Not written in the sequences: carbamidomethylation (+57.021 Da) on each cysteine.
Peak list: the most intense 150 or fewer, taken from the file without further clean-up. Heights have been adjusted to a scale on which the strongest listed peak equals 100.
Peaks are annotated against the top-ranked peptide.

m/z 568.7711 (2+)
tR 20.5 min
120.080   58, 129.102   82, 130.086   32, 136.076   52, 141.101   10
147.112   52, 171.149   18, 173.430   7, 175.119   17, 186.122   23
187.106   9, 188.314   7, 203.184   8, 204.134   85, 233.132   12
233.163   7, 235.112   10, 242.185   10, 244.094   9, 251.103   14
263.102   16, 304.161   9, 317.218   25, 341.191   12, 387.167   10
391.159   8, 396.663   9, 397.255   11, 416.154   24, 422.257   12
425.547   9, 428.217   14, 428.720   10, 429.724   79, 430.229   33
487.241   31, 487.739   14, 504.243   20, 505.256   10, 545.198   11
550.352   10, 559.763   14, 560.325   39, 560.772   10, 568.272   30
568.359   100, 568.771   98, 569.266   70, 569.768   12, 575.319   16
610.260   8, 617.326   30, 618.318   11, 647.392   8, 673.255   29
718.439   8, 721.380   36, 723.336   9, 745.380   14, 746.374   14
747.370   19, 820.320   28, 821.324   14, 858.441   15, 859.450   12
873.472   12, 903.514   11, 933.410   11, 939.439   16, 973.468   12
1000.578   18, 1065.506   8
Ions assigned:
147.112: y1
204.134: y2
317.218: y3
721.380: y6
858.441: y7
429.724: y7^2
973.468: y8
487.241: y8^2
416.154: b3
545.198: b4
673.255: b5
820.320: b6
933.410: b7
129.102: y1-18
130.086: y1-17
186.122: y2-18
187.106: y2-17
575.319: y5-17
251.103: a2
559.763: precursor-18^2
568.771: precursor^2
120.080: immonium F
136.076: immonium Y
430.229: y7^2 isotope
487.739: y8^2 isotope
821.324: b6 isotope
859.450: y7 isotope
Potential peptides: {"YDHEQFLGK": "confident, 99%"}
Modifications: none | Theoretical neutral mass: 1135.5298 Da | Matched intensity: 56% | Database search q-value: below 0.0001 | Protein: Reticulocalbin-3 (calu-1, G5EBH7) | Stretches of unproven order: none

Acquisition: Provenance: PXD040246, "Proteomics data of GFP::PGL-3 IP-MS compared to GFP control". The biological material was derived from Caenorhabditis elegans. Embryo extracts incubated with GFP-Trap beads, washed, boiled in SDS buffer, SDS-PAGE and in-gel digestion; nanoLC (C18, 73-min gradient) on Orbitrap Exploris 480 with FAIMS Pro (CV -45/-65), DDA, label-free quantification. The sample: material: embryos; treatment: heat stress (26 °C); extract: GFP-Trap immunoprecipitation. For digestion, trypsin was used. Spectra from Orbitrap Exploris 480, fragmentation method HCD.